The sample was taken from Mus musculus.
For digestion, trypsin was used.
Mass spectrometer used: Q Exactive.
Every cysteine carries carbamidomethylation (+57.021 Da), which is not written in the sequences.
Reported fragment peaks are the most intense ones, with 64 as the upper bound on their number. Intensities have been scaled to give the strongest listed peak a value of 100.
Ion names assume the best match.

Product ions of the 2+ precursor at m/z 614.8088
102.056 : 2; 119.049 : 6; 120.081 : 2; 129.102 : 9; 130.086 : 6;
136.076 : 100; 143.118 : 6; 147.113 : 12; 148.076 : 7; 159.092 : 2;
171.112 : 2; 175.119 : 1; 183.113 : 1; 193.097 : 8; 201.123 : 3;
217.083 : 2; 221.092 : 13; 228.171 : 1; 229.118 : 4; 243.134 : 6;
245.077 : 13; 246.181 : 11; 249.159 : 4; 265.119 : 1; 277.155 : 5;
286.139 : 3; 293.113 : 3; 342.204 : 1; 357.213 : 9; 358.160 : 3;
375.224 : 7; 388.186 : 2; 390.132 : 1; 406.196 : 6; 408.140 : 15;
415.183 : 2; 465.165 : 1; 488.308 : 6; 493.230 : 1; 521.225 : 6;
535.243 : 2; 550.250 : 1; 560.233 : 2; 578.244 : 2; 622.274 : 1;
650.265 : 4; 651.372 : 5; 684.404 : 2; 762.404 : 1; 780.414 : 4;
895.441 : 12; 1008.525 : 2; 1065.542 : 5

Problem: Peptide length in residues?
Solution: Length: 10 residues.

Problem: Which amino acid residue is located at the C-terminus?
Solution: Lysine, written K.

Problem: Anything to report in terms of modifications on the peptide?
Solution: Nope.

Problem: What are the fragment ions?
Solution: y1 at 147.113, y2 at 246.181, y3 at 375.224, y4 at 488.308, y5 at 651.372, y6 at 780.414, y7 at 895.441, y8 at 1008.525, y9 at 1065.542, b2 at 221.092, b5 at 578.244, y1-H2O at 129.102, y1-NH3 at 130.086, y2-H2O at 228.171, y3-H2O at 357.213, y6-H2O at 762.404, b5-H2O at 560.233, a2 at 193.097, a5 at 550.250, internal GI-CO at 143.118, internal GI at 171.112, internal ID-CO at 201.123, internal DE-CO at 217.083, internal ID at 229.118, internal LE at 243.134, internal DE at 245.077, internal YL-CO at 249.159, internal EY-CO at 265.119, internal YL at 277.155, internal GID at 286.139, internal EY at 293.113, internal LEV at 342.204, internal IDE at 358.160, internal EYL-H2O at 388.186, internal DEY-H2O at 390.132, internal EYL at 406.196, internal DEY at 408.140, internal GIDE at 415.183, internal IDEY at 521.225, internal EYLE at 535.243, Imm-E at 102.056, Imm-Y at 136.076

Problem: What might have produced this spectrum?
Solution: YGIDEYLEVK
Estimated confidence: near certain, 99%